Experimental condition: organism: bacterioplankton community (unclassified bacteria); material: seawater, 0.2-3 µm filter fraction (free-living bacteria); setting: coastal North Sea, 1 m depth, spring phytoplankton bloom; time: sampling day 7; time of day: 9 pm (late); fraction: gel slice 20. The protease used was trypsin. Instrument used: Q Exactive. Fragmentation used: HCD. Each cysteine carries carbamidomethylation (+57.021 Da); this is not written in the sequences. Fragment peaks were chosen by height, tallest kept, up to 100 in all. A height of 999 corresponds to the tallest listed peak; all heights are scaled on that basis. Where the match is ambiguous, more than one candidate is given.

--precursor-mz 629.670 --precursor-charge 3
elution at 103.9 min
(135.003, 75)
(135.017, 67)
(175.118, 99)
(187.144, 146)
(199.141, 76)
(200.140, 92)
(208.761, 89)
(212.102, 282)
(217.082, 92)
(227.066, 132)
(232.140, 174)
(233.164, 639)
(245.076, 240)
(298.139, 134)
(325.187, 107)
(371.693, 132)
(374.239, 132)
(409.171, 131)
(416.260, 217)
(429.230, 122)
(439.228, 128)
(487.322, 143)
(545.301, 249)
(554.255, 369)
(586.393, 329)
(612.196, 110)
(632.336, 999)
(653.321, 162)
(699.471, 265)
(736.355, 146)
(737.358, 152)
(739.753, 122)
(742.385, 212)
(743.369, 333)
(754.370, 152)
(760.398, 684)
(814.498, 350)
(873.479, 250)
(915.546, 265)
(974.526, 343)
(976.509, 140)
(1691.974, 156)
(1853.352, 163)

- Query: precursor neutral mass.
  Take the m/z, subtract 1.00728, multiply what remains by 3, and you get 1885.988 Da.

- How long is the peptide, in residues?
  17 residues in total.

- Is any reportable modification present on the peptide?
  No.

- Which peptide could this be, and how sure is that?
  FLPNLNDVTLQSEALGR (prob. 0.99)

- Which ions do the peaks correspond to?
  175.12 (y1), 212.10 (internal PN), 217.08 (internal SE), 232.14 (y2), 233.16 (a2), 325.19 (internal LPN), 371.69 (y7-18^2+), 416.26 (y4), 429.23 (internal DVTL), 439.23 (internal PNLN), 545.30 (y5), 554.26 (internal PNLND), 632.34 (y6), 653.32 (internal PNLNDV), 742.39 (y7-18), 743.37 (y7-17), 760.40 (y7), 873.48 (y8), 974.53 (y9)

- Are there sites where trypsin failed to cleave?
  There are none.

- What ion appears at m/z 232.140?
  Identity of m/z 232.140: y2 - the last 2 residues (GR), charge 1+.

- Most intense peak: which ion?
  m/z 632.336 corresponds to y6, i.e. the last 6 residues (SEALGR), charge 1+.

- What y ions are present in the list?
  y1, y2, y4, y5, y6, y7, y8 and y9.